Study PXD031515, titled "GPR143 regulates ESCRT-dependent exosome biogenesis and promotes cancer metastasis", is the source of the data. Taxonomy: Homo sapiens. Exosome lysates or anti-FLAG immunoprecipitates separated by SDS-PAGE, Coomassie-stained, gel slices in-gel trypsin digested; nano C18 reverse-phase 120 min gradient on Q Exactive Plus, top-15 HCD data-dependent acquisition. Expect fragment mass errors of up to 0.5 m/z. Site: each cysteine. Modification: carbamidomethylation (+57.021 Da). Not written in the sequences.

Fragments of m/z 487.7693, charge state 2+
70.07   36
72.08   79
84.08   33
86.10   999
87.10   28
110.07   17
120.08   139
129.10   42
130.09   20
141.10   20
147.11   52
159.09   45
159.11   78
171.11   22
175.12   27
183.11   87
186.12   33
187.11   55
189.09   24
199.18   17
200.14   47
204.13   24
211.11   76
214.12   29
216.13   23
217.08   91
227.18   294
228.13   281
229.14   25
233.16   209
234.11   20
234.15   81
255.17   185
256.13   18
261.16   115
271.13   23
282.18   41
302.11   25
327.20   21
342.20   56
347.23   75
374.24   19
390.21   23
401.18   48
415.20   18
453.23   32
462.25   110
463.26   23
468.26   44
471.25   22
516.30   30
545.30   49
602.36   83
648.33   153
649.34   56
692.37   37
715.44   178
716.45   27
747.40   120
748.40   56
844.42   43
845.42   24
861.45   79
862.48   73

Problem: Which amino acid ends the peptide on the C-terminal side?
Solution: That is lysine (K).

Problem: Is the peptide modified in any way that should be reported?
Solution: No, there is none to report.

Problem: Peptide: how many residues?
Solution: The peptide has 8 residues.

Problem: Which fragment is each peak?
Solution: 72.08 imm(V), 129.10 y1-H2O, 147.11 y1, 159.11 imm(W), 200.14 a2, 211.11 b2-NH3, 216.13 y2-H2O, 217.08 y2-NH3, 228.13 b2, 234.15 y2, 327.20 b3, 347.23 y3, 462.25 y4, 463.26 y4 M+1, 648.33 y5, 649.34 y5 M+1, 747.40 y6, 748.40 y6 M+1, 844.42 y7-NH3, 845.42 y7-NH3 M+1, 861.45 y7

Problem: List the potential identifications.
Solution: LNVWDLSK, probability 90% or (ac)-SPNFLLNK, probability 5%

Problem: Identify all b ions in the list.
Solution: b2 and b3.

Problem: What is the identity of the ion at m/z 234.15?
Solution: m/z 234.15 corresponds to y2, i.e. the last 2 residues (SK), charge 1+.

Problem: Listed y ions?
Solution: y1, y2, y3, y4, y5, y6 and y7.